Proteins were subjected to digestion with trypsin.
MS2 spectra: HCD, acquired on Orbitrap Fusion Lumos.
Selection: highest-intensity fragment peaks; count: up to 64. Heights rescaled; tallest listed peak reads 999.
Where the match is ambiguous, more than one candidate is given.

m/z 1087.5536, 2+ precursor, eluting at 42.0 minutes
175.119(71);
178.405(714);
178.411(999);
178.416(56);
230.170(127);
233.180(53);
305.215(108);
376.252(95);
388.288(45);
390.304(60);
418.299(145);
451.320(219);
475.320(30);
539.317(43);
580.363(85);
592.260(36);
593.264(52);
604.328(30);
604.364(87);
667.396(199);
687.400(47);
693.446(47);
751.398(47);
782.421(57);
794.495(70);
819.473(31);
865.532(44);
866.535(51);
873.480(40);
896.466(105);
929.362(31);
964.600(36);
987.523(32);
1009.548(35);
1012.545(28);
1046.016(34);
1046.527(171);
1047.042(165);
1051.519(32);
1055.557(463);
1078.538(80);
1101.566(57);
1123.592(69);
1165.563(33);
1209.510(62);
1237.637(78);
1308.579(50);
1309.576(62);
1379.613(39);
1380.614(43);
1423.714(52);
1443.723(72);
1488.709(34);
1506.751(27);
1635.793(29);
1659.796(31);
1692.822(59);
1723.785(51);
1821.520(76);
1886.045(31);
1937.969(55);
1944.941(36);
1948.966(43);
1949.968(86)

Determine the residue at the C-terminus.
Lysine, written K.

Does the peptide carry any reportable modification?
Yes, modified as follows: a TMTpro tag on the N-terminus, oxidation on M4 and a TMTpro tag on K13.

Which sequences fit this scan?
1. (tmtpro)-LGEM(ox)WNNLNDSEK(tmtpro) 99%

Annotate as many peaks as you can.
305.215 -> tag ion; 390.304 -> a1; 418.299 -> b1; 451.320 -> y1; 475.320 -> b2; 580.363 -> y2; 604.364 -> b3; 667.396 -> y3; 687.400 -> b4-CH4SO; 751.398 -> b4; 782.421 -> y4; 873.480 -> b5-CH4SO; 896.466 -> y5; 987.523 -> b6-CH4SO; 1009.548 -> y6; 1051.519 -> b6; 1055.557 -> precursor-CH4SO 2+; 1101.566 -> b7-CH4SO; 1123.592 -> y7; 1165.563 -> b7; 1237.637 -> y8; 1423.714 -> y9; 1443.723 -> b10-CH4SO; 1506.751 -> y10-CH4SO; 1635.793 -> y11-CH4SO; 1659.796 -> b12-CH4SO; 1692.822 -> y12-CH4SO; 1723.785 -> b12

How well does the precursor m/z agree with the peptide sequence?
Taking 1087.5558 as the calculated m/z, the error equals -2.0 ppm.

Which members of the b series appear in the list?
b1, b2, b3, b4, b6, b7 and b12.

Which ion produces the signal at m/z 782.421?
The m/z 782.421 peak is y4, meaning the last 4 residues (DSEK), charge 1+.

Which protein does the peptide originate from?
High mobility group protein B3 (HMGB3, O15347), residues 127 to 139.